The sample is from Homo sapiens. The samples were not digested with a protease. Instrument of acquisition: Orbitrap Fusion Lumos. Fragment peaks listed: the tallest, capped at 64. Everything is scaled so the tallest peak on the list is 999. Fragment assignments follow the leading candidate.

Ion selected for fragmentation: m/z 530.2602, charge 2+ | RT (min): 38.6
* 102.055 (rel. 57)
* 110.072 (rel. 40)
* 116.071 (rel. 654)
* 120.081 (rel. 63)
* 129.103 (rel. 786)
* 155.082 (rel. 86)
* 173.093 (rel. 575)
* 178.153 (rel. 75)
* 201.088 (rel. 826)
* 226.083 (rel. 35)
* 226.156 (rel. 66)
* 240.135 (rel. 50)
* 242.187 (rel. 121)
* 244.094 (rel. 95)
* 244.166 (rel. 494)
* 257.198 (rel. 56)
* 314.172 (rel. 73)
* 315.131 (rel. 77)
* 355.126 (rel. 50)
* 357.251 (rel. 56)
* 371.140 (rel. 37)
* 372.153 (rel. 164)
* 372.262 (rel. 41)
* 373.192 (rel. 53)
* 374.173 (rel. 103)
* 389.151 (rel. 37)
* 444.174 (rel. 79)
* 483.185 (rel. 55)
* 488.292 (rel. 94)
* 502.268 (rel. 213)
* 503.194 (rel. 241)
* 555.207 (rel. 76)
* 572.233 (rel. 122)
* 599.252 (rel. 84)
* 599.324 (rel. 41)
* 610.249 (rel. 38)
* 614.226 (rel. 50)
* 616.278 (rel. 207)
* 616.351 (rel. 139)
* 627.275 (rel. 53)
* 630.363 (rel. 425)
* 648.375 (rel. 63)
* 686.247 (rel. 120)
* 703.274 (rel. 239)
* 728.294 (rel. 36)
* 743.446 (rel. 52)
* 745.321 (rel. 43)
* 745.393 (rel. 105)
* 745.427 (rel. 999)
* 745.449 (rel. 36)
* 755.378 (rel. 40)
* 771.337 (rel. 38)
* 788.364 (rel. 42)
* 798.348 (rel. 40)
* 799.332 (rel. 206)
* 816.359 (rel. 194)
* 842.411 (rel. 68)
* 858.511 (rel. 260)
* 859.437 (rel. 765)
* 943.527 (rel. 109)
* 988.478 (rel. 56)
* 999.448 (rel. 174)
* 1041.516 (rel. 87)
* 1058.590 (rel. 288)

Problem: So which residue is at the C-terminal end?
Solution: P, proline.

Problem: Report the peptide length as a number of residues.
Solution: Peptide length = 9 residues.

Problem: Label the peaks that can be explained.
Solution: 102.055: imm(E), 116.071: y1, 173.093: a2, 201.088: b2, 226.083: internal EN-H2O, 226.156: y2-H2O, 242.187: internal LK, 244.094: internal EN, 244.166: y2, 315.131: b3, 357.251: y3, 371.140: internal EQM-H2O, 372.153: internal NEQ, 373.192: internal QML, 389.151: internal EQM, 444.174: b4, 488.292: y4, 503.194: internal NEQM, 555.207: b5-NH3, 572.233: b5, 599.324: y5-NH3, 616.351: y5, 686.247: b6-NH3, 703.274: b6, 745.393: y6, 788.364: a7, 798.348: b7-H2O, 799.332: b7-NH3, 816.359: b7, 842.411: y7-NH3, 859.437: y7, 988.478: y8

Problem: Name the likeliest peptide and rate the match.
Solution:
#1 AENEQMLKP	0.99

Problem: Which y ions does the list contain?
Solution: y1, y2, y3, y4, y5, y6, y7 and y8.

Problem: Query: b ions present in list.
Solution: b2, b3, b4, b5, b6 and b7.

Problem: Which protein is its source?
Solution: Transformation/transcription domain-associated protein (TRRAP, Q9Y4A5), residues 726 to 734.

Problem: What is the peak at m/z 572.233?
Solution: Assignment for m/z 572.233: b5, i.e. the first 5 residues (AENEQ), charge 1+.